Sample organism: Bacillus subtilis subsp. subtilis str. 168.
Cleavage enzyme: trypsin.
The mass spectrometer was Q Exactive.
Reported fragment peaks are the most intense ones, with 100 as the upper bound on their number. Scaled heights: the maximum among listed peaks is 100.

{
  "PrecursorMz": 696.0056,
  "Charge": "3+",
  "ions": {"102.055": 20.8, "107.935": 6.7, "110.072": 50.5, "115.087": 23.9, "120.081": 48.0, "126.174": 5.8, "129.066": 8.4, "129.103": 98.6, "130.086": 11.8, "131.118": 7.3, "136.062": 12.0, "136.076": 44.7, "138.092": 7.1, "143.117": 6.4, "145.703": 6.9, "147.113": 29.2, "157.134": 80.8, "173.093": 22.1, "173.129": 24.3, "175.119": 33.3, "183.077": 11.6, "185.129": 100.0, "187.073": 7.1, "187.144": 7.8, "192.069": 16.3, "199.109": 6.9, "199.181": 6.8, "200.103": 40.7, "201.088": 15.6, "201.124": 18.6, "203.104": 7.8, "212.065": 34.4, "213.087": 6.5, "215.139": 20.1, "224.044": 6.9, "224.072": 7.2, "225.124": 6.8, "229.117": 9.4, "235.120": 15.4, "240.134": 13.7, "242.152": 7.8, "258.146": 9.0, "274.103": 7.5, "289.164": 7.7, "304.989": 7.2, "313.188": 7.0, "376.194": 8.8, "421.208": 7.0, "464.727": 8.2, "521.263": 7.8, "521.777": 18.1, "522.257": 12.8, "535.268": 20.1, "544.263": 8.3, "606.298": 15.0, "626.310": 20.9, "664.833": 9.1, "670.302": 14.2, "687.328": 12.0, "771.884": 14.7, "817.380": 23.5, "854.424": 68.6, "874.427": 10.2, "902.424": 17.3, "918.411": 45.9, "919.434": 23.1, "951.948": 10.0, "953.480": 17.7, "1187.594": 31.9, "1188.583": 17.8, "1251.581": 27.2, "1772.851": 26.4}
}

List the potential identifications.
IAETEKYPHVTFFM[Oxidation]SGGR
Assignment confidence: 0.99

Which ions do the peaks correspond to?
175.12 [y1]; 289.16 [y3]; 376.19 [y4]; 670.30 [y6]; 817.38 [y7]; 918.41 [y8]; 1251.58 [y11]; 626.31 [y11^2]; 771.88 [y13^2]; 1772.85 [y15]; 185.13 [b2]; 544.26 [b5]; 535.27 [b9^2]; 606.30 [y6-CH4SO]; 854.42 [y8-CH4SO]; 1187.59 [y11-CH4SO]; 919.43 [b16-NH3^2]; 157.13 [a2]; 173.09 [AE-CO internal]; 173.13 [VT-CO internal]; 183.08 [AE-H2O internal]; 201.09 [AE internal]; 201.12 [VT internal]; 235.12 [PH internal]; 240.13 [EK-H2O internal]; 258.15 [EK internal]; 421.21 [EKY internal]; 522.26 [TEKY internal]; 102.06 [imm. E]; 110.07 [imm. H]; 120.08 [imm. F]; 136.08 [imm. Y]

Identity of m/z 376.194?
The ion observed at m/z 376.194 is y4. It represents the last 4 residues (SGGR), charge 1+.